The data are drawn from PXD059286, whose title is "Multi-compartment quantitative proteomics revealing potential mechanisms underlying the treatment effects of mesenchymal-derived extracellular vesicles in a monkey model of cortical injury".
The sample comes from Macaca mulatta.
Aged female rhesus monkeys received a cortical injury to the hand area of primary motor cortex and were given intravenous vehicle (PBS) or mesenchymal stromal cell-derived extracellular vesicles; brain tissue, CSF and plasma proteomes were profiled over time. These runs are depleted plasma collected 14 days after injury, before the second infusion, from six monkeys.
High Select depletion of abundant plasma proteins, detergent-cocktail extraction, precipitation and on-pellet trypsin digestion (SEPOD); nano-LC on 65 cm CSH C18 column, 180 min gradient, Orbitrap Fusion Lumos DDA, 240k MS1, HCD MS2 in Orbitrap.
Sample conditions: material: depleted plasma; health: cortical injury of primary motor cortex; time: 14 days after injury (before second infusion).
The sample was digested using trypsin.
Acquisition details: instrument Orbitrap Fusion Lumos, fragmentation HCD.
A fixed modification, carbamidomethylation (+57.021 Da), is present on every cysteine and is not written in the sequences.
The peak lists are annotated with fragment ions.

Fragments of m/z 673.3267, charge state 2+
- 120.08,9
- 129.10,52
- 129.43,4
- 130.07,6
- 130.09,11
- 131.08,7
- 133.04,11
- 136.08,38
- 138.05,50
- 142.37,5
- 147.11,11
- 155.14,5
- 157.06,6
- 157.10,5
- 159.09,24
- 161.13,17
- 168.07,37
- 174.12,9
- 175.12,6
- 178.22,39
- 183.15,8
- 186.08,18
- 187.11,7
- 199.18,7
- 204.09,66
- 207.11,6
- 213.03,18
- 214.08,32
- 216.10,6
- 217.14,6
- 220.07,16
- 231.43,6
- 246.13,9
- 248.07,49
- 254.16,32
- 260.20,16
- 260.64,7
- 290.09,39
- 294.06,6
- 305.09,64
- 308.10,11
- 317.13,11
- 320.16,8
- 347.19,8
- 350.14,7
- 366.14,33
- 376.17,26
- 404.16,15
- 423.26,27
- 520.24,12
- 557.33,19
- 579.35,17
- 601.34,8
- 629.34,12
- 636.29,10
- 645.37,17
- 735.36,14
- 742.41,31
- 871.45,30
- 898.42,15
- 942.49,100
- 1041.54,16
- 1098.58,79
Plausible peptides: none found